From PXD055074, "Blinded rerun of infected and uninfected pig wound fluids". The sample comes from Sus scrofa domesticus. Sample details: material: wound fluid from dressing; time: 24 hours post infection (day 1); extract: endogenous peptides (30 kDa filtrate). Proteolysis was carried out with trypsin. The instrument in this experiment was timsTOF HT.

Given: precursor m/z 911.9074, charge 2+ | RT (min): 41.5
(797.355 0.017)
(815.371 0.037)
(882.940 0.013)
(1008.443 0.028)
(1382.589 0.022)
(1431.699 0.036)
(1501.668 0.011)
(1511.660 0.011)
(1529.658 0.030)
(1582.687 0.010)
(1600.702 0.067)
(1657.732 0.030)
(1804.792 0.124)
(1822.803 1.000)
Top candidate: EFDGKTHPGGPGSDFAGF, probability 90%
Modified residues: none | Theoretical neutral mass: 1821.7958 Da | Matched intensity: 88% | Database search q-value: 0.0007 | Termini: one end was not made by the enzyme | Stretches of unproven order: E1-H7, P8-G10, P11-D14
Fragment annotation: y(8) at 797.355, b(7) at 815.371, y(11) at 1008.443, b(14) at 1382.589, a(15) at 1501.668, b(15)-H2O at 1511.660, b(15) at 1529.658, b(16)-H2O at 1582.687, b(16) at 1600.702, b(17) at 1657.732, parent at 1822.803